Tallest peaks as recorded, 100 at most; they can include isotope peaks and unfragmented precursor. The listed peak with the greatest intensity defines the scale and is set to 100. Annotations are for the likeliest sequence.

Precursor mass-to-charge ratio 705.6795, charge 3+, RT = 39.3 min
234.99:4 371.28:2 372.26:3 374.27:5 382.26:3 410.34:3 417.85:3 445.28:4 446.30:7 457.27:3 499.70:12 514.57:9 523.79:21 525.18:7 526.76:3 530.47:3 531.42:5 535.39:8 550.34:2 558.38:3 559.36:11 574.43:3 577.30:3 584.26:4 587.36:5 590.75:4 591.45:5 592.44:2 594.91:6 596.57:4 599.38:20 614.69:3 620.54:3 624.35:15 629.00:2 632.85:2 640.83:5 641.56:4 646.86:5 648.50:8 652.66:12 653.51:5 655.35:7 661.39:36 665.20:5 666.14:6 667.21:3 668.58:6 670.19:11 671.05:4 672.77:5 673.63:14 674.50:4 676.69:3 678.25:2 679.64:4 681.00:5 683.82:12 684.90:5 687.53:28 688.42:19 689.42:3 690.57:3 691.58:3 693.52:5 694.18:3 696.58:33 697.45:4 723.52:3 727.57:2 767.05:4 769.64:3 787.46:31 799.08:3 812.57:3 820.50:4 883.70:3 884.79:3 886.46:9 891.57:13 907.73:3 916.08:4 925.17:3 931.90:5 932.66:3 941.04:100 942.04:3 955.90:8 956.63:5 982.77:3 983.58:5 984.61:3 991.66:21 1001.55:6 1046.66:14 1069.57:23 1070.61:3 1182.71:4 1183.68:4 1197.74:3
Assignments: 372.26 a3, 499.70 b8 2+, 523.79 y9 2+, 535.39 b9 2+, 559.36 y10 2+, 591.45 y5, 592.44 y5 iso1, 624.35 b5-NH3, 661.39 b17 3+, 673.63 y12 2+, 820.50 y7, 891.57 b15 2+, 941.04 b16 2+, 991.66 b17 2+, 1046.66 y9, 1069.57 b9, 1070.61 b9 iso1
Putative IDs: {"[Carbamidomethyl]-KVDLQQNDAPETQKEVTD": "55%", "K[Carbamidomethyl]VDLQQNDAPETQKEVTD": "10%", "something else": "35%"}
Precursor neutral mass: 2114.017 Da

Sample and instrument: The sample derives from Staphylococcus aureus subsp. aureus str. Newman. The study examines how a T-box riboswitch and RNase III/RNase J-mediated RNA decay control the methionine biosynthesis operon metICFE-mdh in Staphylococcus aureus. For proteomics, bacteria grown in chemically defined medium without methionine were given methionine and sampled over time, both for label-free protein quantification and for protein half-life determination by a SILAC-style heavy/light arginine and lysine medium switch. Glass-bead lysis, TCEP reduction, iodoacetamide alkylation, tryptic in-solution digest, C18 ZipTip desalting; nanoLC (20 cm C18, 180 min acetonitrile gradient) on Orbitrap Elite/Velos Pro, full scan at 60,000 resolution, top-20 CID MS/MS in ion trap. For digestion, trypsin was used. The fragments were produced by CID. Fragment tolerance: 0.5 m/z.